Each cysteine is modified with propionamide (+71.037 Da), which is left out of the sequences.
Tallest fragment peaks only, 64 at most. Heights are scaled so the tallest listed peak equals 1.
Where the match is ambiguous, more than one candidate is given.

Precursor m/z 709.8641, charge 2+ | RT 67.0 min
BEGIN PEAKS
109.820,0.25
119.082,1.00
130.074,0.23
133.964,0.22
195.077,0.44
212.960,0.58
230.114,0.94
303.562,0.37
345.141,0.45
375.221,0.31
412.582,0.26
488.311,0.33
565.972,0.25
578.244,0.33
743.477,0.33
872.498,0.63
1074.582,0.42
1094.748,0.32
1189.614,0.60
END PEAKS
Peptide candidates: {"TQDAMEAALLVEK": "confident"}
Mods: none
Calculated mass: 1417.7123 Da
Error: +1.0 ppm
Backbone bonds with an ion: 6 of 12
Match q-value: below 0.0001
Annotation: y(3) +VEK (375.221), y(4) +L (488.311), y(7) +AAL (743.477), y(8) +E (872.498), y(10) +AM (1074.582), y(11) +D (1189.614), b(2) +TQ (230.114), b(3) +D (345.141)

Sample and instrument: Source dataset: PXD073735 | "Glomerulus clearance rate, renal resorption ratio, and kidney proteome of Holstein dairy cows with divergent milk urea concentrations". The biological source of the sample is Bos taurus. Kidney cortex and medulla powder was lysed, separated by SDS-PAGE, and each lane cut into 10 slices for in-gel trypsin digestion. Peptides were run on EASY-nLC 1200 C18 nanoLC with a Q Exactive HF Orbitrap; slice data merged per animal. Experimental condition: strain: German Holstein; material: kidney cortex and medulla; medium: total mixed ration, 15% crude protein. The protein sample was treated with trypsin for digestion. Run on Q Exactive HF.